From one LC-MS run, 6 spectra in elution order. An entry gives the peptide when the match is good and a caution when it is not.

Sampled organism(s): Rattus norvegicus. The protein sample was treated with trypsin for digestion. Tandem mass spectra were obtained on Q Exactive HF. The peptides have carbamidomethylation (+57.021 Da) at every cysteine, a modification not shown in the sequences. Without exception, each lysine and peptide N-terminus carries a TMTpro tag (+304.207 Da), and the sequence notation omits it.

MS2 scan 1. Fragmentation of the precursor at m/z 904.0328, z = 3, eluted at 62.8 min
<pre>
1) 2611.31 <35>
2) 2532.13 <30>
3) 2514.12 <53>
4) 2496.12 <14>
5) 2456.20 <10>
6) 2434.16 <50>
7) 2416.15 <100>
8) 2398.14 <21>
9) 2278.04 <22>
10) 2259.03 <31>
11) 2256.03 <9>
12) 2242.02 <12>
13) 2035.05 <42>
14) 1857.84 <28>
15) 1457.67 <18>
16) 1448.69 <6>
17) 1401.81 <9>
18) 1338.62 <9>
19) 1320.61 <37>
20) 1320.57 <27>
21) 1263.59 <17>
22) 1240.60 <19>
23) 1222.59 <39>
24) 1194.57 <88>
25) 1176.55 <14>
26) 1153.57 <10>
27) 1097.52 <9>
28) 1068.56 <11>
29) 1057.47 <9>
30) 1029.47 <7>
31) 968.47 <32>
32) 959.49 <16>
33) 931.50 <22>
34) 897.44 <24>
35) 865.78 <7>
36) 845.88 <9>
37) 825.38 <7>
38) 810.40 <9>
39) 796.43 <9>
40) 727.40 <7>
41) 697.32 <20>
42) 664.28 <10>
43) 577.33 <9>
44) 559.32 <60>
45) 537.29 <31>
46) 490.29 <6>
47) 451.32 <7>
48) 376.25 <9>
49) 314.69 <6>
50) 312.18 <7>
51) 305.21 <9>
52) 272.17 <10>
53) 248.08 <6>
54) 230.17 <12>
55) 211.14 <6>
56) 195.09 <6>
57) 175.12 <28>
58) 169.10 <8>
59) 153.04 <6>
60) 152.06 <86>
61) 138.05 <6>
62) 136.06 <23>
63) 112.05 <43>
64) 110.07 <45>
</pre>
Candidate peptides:
- AGGS[Phospho]PAS[Phospho]YHGS[Phospho]PEASLCPQHR (more likely than not)
- AGGS[Phospho]PASY[Phospho]HGS[Phospho]PEASLCPQHR (less likely)
Protein's organism: Rattus norvegicus
Matched peaks under the best match: 110.07 is imm(H); 175.12 is y1; 305.21 is intact tag; 312.18 is y2; 376.25 is b1; 490.29 is b3; 537.29 is y4; 559.32 is b4-H3PO4; 697.32 is y5; 727.40 is b6-H3PO4; 810.40 is y6; 825.38 is b6; 897.44 is y7; 968.47 is y8; 1057.47 is b8-H3PO4; 1097.52 is y9; 1176.55 is y10-H2O; 1194.57 is y10; 1263.59 is y11-H3PO4; 1320.61 is y12-H3PO4; 1457.67 is y13-H3PO4

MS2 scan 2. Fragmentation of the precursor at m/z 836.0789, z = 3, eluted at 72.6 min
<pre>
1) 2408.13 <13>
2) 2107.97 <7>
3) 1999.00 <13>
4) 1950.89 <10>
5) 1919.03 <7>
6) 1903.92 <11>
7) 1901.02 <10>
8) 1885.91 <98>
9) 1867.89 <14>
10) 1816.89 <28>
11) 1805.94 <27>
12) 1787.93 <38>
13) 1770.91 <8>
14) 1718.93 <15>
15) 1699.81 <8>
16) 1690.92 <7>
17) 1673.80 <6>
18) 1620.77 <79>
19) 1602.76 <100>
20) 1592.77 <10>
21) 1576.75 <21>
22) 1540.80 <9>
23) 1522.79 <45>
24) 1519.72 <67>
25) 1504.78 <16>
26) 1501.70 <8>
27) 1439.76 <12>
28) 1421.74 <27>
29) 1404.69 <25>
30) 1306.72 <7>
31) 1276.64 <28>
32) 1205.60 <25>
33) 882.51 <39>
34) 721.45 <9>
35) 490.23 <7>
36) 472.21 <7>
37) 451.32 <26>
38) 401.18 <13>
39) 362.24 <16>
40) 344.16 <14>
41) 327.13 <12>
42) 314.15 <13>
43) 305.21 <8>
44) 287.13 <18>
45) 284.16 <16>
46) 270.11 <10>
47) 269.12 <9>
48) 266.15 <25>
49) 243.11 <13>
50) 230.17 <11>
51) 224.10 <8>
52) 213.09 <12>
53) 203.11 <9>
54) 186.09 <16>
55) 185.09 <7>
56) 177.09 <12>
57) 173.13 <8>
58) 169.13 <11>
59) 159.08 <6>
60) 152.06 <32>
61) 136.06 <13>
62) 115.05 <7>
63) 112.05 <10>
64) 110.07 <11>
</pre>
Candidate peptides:
- GPPTRS[Phospho]PQAQDTPVSIAGGQTG (highly likely)
- GPPT[Phospho]RSPQAQDTPVSIAGGQTG (less likely)
Modified residues: phosphorylation on S6
Matched peaks under the best match: 115.05 is GG internal; 159.08 is y2-H2O; 177.09 is y2; 186.09 is GQ internal; 243.11 is GGQ internal; 266.15 is PVS-H2O internal; 284.16 is PVS internal; 287.13 is y3-H2O; 305.21 is intact tag; 314.15 is AGGQ internal; 344.16 is y4-H2O; 362.24 is b1; 401.18 is y5-H2O; 472.21 is y6-H2O; 490.23 is y6; 882.51 is b6-H3PO4; 1205.60 is b8; 1276.64 is b9; 1306.72 is b10-H3PO4; 1404.69 is b10; 1421.74 is b11-H3PO4; 1501.70 is b11-H2O; 1519.72 is b11; 1522.79 is b12-H3PO4; 1592.77 is a12; 1602.76 is b12-H2O; 1620.77 is b12; 1699.81 is b13-H2O; 1805.94 is b15-H3PO4; 1816.89 is b14; 1885.91 is b15-H2O; 1903.92 is b15; 1919.03 is b16-H3PO4; 1950.89 is y19; 1999.00 is b16-H2O

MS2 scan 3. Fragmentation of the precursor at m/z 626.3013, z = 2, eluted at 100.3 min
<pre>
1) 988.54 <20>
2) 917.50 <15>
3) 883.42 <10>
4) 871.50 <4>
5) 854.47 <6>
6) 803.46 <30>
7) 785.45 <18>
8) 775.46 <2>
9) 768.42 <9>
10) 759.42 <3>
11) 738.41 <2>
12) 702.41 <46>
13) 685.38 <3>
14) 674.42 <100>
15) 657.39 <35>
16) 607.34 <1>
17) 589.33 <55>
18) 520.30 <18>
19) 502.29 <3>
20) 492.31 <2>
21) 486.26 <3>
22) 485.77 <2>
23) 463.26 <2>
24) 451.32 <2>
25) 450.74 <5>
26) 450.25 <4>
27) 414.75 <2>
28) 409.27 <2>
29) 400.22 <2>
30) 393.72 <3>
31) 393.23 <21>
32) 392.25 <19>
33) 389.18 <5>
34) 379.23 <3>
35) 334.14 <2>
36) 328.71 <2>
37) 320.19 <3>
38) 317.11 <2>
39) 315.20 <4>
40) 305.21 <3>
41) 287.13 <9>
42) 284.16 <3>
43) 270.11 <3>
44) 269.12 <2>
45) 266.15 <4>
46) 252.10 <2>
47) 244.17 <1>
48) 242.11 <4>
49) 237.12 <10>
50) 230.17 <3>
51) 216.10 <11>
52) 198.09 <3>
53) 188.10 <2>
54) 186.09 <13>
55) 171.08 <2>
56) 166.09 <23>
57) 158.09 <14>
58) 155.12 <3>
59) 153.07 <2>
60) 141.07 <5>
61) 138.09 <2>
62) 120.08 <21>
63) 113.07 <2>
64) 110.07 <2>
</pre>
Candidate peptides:
- SQS[Phospho]LTNAF (highly likely)
- SQSLT[Phospho]NAF (less likely)
Modified residues: phosphorylation on S3
Matched peaks under the best match: 120.08 is imm(F); 158.09 is NA-CO internal; 166.09 is y1; 186.09 is NA internal; 188.10 is TN-CO internal; 198.09 is TN-H2O internal; 216.10 is TN internal; 237.12 is y2; 269.12 is TNA-H2O internal; 287.13 is TNA internal; 305.21 is intact tag; 334.14 is y3-NH3; 392.25 is b1; 400.22 is LTNA internal; 492.31 is a2; 502.29 is b2-H2O; 520.30 is b2; 589.33 is b3-H3PO4; 702.41 is b4-H3PO4; 803.46 is b5-H3PO4; 883.42 is b5-H2O; 917.50 is b6-H3PO4; 988.54 is b7-H3PO4

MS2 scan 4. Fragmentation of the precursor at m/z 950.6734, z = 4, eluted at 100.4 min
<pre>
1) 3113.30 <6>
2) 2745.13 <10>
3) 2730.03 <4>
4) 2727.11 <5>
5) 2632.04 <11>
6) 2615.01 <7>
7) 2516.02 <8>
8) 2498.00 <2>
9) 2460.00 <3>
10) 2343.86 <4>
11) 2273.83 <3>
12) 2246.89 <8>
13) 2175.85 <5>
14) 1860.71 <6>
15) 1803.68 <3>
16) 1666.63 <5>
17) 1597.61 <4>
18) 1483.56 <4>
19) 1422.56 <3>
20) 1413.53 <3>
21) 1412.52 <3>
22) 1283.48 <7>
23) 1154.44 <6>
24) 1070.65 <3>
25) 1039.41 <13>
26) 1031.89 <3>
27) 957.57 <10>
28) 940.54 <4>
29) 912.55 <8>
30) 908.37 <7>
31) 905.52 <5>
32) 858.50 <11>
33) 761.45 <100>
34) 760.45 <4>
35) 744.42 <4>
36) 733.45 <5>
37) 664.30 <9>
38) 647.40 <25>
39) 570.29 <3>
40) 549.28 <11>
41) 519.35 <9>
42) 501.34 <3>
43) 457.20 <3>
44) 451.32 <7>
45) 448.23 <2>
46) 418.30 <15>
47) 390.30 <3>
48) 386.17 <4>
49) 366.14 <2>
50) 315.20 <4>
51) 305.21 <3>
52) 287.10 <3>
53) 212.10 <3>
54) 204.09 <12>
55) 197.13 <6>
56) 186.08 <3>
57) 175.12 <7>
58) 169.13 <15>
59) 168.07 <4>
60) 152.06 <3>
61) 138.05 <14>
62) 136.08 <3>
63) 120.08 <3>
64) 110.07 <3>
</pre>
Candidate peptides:
- ITQNPVIN[Deamidated]GNVALSDGHS[Phospho]NAEEDMEDDTSWR (more likely than not)
- ITQNPVINGN[Deamidated]VALSDGHS[Phospho]NAEEDMEDDTSWR (less likely)
Protein's organism: Rattus norvegicus
Matched peaks under the best match: 110.07 is imm(H); 169.13 is PV-CO internal; 175.12 is y1; 197.13 is PV internal; 212.10 is NP internal; 287.10 is N[Deamidated]GN internal; 305.21 is intact tag; 386.17 is N[Deamidated]GNV internal; 390.30 is a1; 418.30 is b1; 448.23 is y3; 501.34 is b2-H2O; 519.35 is b2; 549.28 is y4; 647.40 is b3; 664.30 is y5; 733.45 is a4; 744.42 is b4-NH3; 761.45 is b4; 858.50 is b5; 908.37 is y7; 940.54 is b6-NH3; 957.57 is b6; 1031.89 is y18-H3PO4^2+; 1039.41 is y8; 1070.65 is b7; 1154.44 is y9; 1283.48 is y10; 1412.52 is y11; 1413.53 is y25-NH3^2+; 1483.56 is y12; 1597.61 is y13; 1666.63 is y14-H3PO4; 1803.68 is y15-H3PO4; 1860.71 is y16-H3PO4; 2175.85 is y19-H3PO4; 2246.89 is y20-H3PO4; 2273.83 is y19; 2460.00 is y22-H3PO4; 2615.01 is y23; 2632.04 is y24-H3PO4; 2730.03 is y24; 2745.13 is y25-H3PO4

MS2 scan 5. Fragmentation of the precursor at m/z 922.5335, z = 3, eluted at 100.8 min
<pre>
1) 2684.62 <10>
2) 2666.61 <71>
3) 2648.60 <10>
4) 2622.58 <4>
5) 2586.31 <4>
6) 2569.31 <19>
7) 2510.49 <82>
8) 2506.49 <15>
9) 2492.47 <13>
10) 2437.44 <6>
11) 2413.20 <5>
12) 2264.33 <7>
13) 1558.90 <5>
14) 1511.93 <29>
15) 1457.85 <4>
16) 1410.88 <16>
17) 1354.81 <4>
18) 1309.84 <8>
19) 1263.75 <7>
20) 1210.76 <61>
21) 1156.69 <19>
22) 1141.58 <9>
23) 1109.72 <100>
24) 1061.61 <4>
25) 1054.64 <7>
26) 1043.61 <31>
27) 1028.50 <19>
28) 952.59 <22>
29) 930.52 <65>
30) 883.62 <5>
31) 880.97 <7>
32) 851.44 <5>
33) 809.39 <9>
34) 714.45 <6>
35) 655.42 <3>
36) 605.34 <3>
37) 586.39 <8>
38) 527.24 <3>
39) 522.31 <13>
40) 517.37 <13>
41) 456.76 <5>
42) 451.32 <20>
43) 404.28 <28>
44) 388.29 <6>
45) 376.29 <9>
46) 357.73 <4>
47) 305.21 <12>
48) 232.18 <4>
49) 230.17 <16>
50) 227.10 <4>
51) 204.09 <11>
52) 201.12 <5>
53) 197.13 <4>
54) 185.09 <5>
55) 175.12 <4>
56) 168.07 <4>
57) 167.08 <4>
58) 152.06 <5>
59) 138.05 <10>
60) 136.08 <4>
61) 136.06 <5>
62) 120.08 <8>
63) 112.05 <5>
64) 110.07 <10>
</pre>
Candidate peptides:
- VISQT[Phospho]N[Deamidated]LITTVTPEKK (highly likely)
Modified residues: phosphorylation on T5 and deamidation on N6
Matched peaks: 201.12 is IS internal; 227.10 is PE internal; 305.21 is intact tag; 376.29 is a1; 404.28 is b1; 451.32 is y1; 517.37 is b2; 586.39 is b3-H2O; 655.42 is y6^2+; 714.45 is b4-H2O; 883.62 is y2; 930.52 is b6-H3PO4; 1028.50 is b6; 1043.61 is b7-H3PO4; 1109.72 is y4; 1141.58 is b7; 1156.69 is b8-H3PO4; 1210.76 is y5; 1309.84 is y6; 1410.88 is y7; 1457.85 is b11-H3PO4; 1511.93 is y8; 1558.90 is b12-H3PO4; 2264.33 is y15-H3PO4

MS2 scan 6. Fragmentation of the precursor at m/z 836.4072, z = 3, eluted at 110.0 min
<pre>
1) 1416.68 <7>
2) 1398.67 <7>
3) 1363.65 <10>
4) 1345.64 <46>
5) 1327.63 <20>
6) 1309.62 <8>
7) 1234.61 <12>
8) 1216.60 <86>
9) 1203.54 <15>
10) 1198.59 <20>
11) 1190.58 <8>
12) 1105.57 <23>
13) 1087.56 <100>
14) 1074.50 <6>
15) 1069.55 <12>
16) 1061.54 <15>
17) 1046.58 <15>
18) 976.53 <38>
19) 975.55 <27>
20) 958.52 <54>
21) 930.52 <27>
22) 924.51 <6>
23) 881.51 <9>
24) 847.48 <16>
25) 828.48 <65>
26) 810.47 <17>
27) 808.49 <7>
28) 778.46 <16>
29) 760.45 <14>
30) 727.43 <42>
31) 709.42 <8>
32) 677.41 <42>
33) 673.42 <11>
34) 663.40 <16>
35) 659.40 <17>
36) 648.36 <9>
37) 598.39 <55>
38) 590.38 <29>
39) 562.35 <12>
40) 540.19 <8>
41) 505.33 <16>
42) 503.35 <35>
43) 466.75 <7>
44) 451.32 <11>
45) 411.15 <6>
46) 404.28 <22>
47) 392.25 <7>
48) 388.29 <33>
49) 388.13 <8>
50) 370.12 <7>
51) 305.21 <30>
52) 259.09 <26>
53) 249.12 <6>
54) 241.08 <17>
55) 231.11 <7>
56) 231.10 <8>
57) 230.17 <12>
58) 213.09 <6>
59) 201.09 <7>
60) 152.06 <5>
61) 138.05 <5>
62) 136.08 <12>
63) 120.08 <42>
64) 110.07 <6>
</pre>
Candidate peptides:
- VVSSTS[Phospho]EEEEAFTEKF (almost certain)
Modified residues: phosphorylation on S6; Protein's organism: Rattus norvegicus
Matched peaks: 120.08 is imm(F); 201.09 is EA internal; 213.09 is TE-H2O internal; 231.10 is TE internal; 231.11 is FT-H2O internal; 241.08 is EE-H2O internal; 249.12 is FT internal; 259.09 is EE internal; 305.21 is intact tag; 370.12 is EEE-H2O internal; 388.13 is EEE internal; 404.28 is b1; 503.35 is b2; 562.35 is EK internal; 590.38 is b3; 598.39 is y2; 659.40 is b4-H2O; 663.40 is TEK internal; 677.41 is b4; 709.42 is y3-H2O; 727.43 is y3; 760.45 is b5-H2O; 778.46 is b5; 810.47 is y4-H2O; 828.48 is y4; 847.48 is b6-H3PO4; 958.52 is y5-NH3; 975.55 is y5; 976.53 is b7-H3PO4; 1046.58 is y6; 1074.50 is b7; 1105.57 is b8-H3PO4; 1203.54 is b8; 1234.61 is b9-H3PO4; 1363.65 is b10-H3PO4; 1416.68 is y9-NH3